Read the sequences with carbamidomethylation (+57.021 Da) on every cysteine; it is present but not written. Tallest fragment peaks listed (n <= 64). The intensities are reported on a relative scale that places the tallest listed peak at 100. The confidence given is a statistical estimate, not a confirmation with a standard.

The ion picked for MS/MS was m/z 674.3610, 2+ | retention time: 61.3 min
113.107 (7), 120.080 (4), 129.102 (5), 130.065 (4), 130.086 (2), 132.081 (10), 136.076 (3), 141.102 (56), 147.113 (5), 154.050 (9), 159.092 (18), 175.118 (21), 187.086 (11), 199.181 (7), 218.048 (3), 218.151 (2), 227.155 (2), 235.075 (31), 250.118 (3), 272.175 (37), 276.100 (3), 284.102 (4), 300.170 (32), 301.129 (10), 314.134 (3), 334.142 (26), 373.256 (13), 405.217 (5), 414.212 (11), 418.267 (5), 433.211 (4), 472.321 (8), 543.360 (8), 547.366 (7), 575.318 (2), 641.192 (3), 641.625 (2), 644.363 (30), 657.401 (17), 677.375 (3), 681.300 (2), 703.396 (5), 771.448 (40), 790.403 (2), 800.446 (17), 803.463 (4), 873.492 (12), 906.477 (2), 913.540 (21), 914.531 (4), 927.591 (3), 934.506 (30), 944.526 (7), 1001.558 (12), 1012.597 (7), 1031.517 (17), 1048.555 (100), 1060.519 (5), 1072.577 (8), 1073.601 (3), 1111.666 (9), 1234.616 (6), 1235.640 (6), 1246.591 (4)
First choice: IWNYNNAVVVR, confident
Modified residues: none | Chemical formula: C62H94N18O16 | Bonds covered: 9 of 10 | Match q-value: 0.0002 | Order taken from the database: none
Peaks accounted for: 136.076 -> imm. Y | 159.092 -> imm. W | 175.118 -> y1 | 272.175 -> a2 | 300.170 -> b2 | 301.129 -> internal-WN | 373.256 -> y3 | 414.212 -> b3 | 472.321 -> y4 | 543.360 -> y5 | 657.401 -> y6 | 771.448 -> y7 | 934.506 -> y8 | 1031.517 -> y9-NH3 | 1048.555 -> y9 | 1234.616 -> y10
Apparently also in the isolation window: SM(ox)VVLGVPESIAK [z=2] - 147.113 -> y1 | 218.151 -> y2 | 235.075 -> b2 | 334.142 -> b3 | 418.267 -> y4 | 433.211 -> b4 | 644.363 -> y6 | 800.446 -> y8 | 1012.597 -> y10 | 1111.666 -> y11

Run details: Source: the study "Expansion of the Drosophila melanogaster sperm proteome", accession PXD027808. Taxonomy: Drosophila melanogaster. Enzymatic digestion was performed using trypsin. Recorded on Q Exactive.